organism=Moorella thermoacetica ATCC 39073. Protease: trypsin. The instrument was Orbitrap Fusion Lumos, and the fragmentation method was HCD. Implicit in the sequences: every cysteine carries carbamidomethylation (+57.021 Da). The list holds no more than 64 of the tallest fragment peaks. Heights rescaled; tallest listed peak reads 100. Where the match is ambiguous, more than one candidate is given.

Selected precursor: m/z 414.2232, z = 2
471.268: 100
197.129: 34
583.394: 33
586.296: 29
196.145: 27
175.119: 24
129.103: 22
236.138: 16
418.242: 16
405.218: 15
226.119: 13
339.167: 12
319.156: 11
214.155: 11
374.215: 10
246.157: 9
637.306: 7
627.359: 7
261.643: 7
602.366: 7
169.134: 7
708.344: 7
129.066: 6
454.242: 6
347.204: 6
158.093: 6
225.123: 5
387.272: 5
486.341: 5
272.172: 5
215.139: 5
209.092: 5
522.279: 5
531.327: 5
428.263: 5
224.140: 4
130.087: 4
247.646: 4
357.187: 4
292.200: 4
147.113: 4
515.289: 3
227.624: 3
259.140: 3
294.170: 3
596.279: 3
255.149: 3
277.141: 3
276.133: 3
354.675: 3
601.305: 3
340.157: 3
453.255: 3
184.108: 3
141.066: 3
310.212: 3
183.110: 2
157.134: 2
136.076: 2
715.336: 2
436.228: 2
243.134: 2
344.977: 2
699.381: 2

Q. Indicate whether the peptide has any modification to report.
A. No.

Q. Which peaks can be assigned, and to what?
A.
| m/z | ion |
|---|---|
| 175.12 | y1 |
| 246.16 | y2 |
| 374.22 | y3 |
| 471.27 | y4 |
| 236.14 | y4 2+ |
| 586.30 | y5 |
| 699.38 | y6 |
| 158.09 | y1-NH3 |
| 357.19 | y3-NH3 |
| 453.26 | y4-H2O |
| 454.24 | y4-NH3 |
| 227.62 | y4-NH3 2+ |
| 224.14 | b2-H2O |
| 225.12 | b2-NH3 |
| 339.17 | b3-H2O |
| 214.16 | a2 |
| 405.22 | p-H2O 2+ |
| 226.12 | int. PQ |

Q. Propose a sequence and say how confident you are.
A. QIDPQAR (0.99)
Probably co-isolated: HRVEDALAATR, 3+, precursor 413.56. Ions: b2 294.17, y3 347.20, y4 418.24, b4 522.28, y5 531.33, y6 602.37, b5 637.31, b6 708.34